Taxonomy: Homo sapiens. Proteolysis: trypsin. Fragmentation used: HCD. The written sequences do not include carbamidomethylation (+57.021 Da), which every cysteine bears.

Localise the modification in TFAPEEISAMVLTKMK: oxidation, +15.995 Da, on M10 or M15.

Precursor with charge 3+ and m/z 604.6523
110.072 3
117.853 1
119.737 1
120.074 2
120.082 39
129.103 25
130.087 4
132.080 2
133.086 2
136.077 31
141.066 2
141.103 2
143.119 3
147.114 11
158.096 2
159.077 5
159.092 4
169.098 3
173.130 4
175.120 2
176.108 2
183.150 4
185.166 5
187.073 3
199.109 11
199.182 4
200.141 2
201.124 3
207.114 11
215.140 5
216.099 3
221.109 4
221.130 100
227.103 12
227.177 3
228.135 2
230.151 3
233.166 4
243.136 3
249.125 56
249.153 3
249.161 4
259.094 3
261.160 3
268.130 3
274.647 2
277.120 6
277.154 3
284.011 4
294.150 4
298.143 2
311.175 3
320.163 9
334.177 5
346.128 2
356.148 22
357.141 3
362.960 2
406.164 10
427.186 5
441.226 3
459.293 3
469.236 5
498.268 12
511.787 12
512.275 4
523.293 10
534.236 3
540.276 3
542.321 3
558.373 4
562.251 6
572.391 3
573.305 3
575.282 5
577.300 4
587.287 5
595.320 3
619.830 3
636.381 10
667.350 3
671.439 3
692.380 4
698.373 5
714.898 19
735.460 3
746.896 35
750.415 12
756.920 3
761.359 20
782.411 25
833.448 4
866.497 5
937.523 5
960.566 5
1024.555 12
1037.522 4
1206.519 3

M15 bears the modification, and the peptide is TFAPEEISAMVLTKM(+15.99)K. Ion(s) y2 at 294.150, y4 at 523.293 and y5 at 636.381: match for M15, no match for M10.

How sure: 99%
Assigned peaks:
- immonium F, 120.082
- y1-H2O, 129.103
- y1-NH3, 130.087
- int(SA-H2O), 141.066
- int(AP-CO), 141.103
- y1, 147.114
- int(SA), 159.077
- int(AP), 169.098
- int(IS-CO), 173.130
- int(PE-CO), 199.109
- int(IS), 201.124
- int(LT), 215.140
- a2, 221.130
- int(PE), 227.103
- y2-CH4SO, 230.151
- int(EI), 243.136
- b2, 249.125
- int(EE), 259.094
- y2-NH3, 277.120
- y2, 294.150
- int(APE), 298.143
- b3, 320.163
- int(PEE), 356.148
- int(APEE), 427.186
- y4-CH4SO, 459.293
- int(PEEI), 469.236
- y13^3, 498.268
- y4, 523.293
- y5, 636.381
- y12^2, 698.373
- y13-CH4SO^2, 714.898
- y13^2, 746.896
- y14-CH4SO^2, 750.415
- y14^2, 782.411
- y7, 866.497
- y8, 937.523
- y9-CH4SO, 960.566
- y9, 1024.555